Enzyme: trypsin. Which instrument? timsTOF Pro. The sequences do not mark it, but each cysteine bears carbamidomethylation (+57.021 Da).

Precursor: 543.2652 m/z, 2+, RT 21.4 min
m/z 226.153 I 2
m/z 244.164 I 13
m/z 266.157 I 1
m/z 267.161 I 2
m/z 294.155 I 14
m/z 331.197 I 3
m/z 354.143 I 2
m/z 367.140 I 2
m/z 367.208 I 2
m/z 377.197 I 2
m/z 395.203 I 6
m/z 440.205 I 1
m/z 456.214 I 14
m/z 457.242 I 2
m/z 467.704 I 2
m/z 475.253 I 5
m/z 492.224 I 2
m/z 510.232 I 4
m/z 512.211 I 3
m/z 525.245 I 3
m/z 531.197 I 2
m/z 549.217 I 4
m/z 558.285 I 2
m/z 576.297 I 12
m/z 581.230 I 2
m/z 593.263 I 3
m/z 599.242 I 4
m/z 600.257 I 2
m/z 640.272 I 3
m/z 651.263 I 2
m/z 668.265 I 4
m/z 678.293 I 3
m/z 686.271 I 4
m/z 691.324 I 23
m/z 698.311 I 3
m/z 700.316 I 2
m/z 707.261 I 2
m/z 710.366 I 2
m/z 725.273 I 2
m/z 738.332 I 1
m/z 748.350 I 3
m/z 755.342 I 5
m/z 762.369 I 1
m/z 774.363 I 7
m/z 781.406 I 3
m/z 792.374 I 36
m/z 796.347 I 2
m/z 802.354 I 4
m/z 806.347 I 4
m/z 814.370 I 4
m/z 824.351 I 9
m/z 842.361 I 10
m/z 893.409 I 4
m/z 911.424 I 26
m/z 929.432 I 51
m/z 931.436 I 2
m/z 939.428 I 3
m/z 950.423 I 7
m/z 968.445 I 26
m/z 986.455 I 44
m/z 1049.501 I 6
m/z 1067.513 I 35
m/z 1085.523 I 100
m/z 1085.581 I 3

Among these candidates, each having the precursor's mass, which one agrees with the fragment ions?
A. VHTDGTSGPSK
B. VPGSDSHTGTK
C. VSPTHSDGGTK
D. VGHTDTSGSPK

VGHTDTSGSPK, option D.

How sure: almost certain, 99%
Explained peaks: 226.153 -> y2-H2O | 244.164 -> y2 | 266.157 -> a3 | 294.155 -> b3 | 331.197 -> y3 | 354.143 -> internal-HTD | 367.208 -> a4 | 377.197 -> b4-H2O | 395.203 -> b4 | 456.214 -> y9-H2O 2+ | 457.242 -> y5-H2O | 475.253 -> y5 | 492.224 -> b5-H2O | 510.232 -> b5 | 558.285 -> y6-H2O | 576.297 -> y6 | 593.263 -> b6-H2O | 691.324 -> y7 | 698.311 -> b7 | 755.342 -> b8 | 774.363 -> y8-H2O | 792.374 -> y8 | 814.370 -> a9 | 824.351 -> b9-H2O | 842.361 -> b9 | 911.424 -> y9-H2O | 929.432 -> y9 | 939.428 -> b10 | 968.445 -> y10-H2O | 986.455 -> y10 | 1085.523 -> prec